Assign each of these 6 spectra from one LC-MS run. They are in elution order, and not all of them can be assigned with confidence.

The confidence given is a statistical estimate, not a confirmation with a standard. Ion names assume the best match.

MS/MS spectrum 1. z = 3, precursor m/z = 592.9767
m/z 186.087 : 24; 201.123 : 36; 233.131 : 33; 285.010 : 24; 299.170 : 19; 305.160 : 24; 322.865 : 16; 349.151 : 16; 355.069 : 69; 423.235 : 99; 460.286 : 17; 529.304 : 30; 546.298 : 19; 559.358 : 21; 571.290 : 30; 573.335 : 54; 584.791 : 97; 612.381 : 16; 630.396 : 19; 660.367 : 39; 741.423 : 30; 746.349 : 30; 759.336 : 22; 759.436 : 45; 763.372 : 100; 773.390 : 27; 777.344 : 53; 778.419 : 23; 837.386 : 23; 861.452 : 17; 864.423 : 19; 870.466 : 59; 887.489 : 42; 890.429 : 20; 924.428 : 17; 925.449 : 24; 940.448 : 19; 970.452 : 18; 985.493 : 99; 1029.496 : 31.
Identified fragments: {"573.34": "y(5)", "660.37": "y(6) +S", "759.44": "y(7) +V", "887.49": "y(8) +Q", "777.34": "b(7)", "890.43": "b(8) +I", "741.42": "y(7)-H2O", "870.47": "y(8)-NH3", "759.34": "b(7)-H2O"}
Sequence: KIM(ox)GDDTIQVSPTTVR (90%)

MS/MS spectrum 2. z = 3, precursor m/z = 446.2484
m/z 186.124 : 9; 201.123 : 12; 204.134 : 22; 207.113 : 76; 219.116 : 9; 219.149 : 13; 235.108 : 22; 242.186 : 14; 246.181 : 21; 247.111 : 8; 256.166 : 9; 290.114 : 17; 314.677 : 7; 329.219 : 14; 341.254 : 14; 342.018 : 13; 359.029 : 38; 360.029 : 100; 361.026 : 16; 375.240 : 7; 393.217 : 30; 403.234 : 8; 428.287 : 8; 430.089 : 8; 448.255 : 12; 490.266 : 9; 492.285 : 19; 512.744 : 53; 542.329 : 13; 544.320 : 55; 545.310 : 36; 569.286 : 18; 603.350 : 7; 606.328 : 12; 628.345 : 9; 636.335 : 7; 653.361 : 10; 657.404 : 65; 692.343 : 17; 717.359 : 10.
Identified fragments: {"246.18": "y(2) +VK", "393.22": "y(3) +M(ox)", "492.29": "y(4) +V", "606.33": "y(5) +N", "242.19": "b(2) +LK", "341.25": "b(3) +V", "603.35": "b(5) +FD", "329.22": "y(3)-CH4SO", "428.29": "y(4)-CH4SO", "542.33": "y(5)-CH4SO", "717.36": "y(6)-NH3"}
Sequence: LKVFDQNVM(ox)VK (90%)

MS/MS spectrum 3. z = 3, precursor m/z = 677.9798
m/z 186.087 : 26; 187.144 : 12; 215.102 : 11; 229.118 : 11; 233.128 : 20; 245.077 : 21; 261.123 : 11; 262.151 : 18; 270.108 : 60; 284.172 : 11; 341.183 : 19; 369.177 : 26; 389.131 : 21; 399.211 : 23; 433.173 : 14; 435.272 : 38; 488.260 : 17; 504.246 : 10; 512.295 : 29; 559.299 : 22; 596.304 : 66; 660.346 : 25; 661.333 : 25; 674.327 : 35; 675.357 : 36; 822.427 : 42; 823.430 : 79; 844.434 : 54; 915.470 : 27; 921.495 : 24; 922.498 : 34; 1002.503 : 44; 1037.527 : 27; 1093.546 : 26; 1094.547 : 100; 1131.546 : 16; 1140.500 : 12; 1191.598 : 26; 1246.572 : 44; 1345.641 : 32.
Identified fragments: {"284.17": "y(2) +HK", "488.26": "y(4) +FG", "559.30": "y(5) +A", "674.33": "y(6) +D", "844.43": "y(8) +GI", "915.47": "y(9) +A", "1002.50": "y(10) +S", "1131.55": "y(11) +E", "1246.57": "y(12) +D", "1345.64": "y(13) +V", "186.09": "b(2) +NA", "389.13": "DGTD internal"}
Sequence: NADGTDIVDESAGIDAFGHK (99%)

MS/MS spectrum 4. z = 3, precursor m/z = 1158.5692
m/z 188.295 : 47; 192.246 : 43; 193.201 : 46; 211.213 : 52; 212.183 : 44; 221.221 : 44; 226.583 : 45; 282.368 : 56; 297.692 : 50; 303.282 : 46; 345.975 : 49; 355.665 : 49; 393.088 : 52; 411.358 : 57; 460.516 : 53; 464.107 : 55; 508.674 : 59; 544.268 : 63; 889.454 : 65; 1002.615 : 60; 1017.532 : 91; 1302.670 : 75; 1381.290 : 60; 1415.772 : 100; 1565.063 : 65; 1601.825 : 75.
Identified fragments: {"1017.53": "y(9)", "889.45": "b(7)", "1302.67": "b(11)", "1415.77": "b(12) +I", "1601.83": "b(14) +EG", "544.27": "b(9)-NH3 2+"}
Sequence: ILNRYNDTNVVIEGHTDNTGTEASNQILSER (60%); else anything else (40%)

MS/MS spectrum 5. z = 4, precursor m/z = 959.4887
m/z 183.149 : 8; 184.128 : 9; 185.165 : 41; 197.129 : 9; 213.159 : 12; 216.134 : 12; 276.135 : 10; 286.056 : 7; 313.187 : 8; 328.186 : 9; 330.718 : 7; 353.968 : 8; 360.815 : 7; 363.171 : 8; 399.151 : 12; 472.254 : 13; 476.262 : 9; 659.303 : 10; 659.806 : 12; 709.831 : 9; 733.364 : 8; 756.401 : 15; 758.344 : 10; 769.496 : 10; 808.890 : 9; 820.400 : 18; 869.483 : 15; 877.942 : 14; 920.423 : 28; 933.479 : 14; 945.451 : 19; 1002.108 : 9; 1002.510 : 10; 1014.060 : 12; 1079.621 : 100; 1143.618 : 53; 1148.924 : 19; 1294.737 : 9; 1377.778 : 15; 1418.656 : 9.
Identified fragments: {"733.36": "y(6)", "820.40": "y(7) +S", "933.48": "y(8) +I", "1143.62": "y(10) +PI", "213.16": "b(2) +VI", "328.19": "b(3) +D", "756.40": "y(7)-CH4SO", "869.48": "y(8)-CH4SO", "1079.62": "y(10)-CH4SO", "185.17": "a(2)", "313.19": "SKP internal", "363.17": "M(ox)SK internal", "399.15": "DPGE internal", "472.25": "PVFQ internal"}
Sequence: VIDPGEDLHRDPWNTPVFQIM(ox)SKPIISINPSM(ox)R (60%); else anything else (40%)

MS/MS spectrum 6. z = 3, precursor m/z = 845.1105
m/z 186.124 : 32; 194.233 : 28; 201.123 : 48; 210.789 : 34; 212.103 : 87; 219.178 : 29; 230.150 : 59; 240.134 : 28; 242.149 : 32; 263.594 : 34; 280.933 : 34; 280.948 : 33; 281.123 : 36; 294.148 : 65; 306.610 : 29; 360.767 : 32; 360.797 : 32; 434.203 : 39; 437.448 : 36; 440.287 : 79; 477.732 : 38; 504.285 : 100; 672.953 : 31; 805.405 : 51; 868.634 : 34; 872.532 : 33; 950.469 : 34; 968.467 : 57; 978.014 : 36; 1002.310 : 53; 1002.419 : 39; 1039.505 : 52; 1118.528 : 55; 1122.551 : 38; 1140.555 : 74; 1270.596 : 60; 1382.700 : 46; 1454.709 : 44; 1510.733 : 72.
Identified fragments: {"805.41": "y(7)", "968.47": "y(8) +Y", "1039.51": "y(9) +A", "1140.56": "y(10) +T", "1510.73": "y(14)", "1122.55": "y(10)-H2O", "242.15": "GAL internal"}
Sequence: IGPNSIIQTVGALETAYGKNETEK (90%)

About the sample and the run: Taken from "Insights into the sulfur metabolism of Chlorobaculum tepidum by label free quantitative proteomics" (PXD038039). Organism of origin: Chlorobaculum tepidum TLS. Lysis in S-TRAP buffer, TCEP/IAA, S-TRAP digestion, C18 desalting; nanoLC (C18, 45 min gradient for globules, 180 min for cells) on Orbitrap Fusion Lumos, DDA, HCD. Conditions of this sample: material: whole cell lysate; time: 40 hours post incubation. Protease: trypsin. Fragmentation: HCD.